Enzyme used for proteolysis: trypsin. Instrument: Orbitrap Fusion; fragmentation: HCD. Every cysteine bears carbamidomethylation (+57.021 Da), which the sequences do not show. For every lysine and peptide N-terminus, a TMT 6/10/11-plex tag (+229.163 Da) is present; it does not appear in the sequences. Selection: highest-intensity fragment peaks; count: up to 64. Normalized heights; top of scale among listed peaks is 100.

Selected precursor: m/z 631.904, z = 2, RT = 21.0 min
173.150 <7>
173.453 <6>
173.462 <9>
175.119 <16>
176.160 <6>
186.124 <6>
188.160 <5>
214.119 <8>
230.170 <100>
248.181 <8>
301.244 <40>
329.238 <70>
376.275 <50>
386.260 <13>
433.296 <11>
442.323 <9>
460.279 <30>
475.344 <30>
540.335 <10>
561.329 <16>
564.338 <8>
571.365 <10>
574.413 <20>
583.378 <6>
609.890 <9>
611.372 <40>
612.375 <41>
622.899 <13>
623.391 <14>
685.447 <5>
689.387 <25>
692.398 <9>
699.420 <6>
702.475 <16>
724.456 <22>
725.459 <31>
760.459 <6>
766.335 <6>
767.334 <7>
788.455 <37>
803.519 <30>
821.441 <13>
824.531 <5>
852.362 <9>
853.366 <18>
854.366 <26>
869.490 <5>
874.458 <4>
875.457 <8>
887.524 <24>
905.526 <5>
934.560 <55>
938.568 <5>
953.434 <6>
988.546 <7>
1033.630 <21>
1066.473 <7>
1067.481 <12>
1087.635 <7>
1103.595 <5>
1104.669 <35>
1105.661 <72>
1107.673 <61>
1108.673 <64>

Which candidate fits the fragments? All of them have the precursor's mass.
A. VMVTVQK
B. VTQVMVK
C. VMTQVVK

The peptide is VMTQVVK (C).

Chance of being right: 90%
Peak labels:
- 230.170: whole tag
- 301.244: a1
- 329.238: b1
- 376.275: y1
- 460.279: b2
- 475.344: y2
- 561.329: b3
- 574.413: y3
- 622.899: precursor-H2O++
- 623.391: precursor-NH3++
- 685.447: y4-NH3
- 689.387: b4
- 702.475: y4
- 760.459: a5
- 788.455: b5
- 803.519: y5
- 887.524: b6
- 934.560: y6